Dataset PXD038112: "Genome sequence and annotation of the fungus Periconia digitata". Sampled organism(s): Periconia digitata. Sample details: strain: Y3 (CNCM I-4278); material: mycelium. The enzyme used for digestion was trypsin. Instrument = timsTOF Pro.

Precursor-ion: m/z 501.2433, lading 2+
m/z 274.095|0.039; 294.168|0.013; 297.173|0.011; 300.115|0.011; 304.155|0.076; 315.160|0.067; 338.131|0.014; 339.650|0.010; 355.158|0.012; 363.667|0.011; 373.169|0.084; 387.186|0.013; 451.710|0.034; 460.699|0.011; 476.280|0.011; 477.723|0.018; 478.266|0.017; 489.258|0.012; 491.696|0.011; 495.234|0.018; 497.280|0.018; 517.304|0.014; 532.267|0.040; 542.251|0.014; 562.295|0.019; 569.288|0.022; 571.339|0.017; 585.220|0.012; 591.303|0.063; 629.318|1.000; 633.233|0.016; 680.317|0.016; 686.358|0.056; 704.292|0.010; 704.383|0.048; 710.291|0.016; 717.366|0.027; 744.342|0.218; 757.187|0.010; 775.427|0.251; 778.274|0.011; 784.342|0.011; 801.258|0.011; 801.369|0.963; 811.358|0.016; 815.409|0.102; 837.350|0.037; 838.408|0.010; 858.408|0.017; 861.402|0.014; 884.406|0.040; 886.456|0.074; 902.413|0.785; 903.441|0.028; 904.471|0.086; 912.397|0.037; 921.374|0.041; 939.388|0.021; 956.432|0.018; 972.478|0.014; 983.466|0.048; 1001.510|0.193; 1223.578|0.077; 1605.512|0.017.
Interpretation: VTGDPIDER
Est. probability: 0.99
Chemical formula: C41H68N12O17 | Calculated monoisotopic mass: 1000.4825 Da | Error: -10.5 ppm | Intensity explained: 66% | Bond coverage: 6 of 8 | Species: Periconia digitata | Observed mass: 1000.472 Da | Peptide ends: one end was not made by the enzyme | Order not shown by the fragments: I6-D7, E8-R9
Peaks accounted for:
304.155 → y2
532.267 → y4
629.318 → y5
315.160 → y5^2+
744.342 → y6
801.369 → y7
902.413 → y8
451.710 → y8^2+
373.169 → b4
363.667 → y6-18^2+
784.342 → y7-17
884.406 → y8-18
355.158 → b4-18
680.317 → b7-18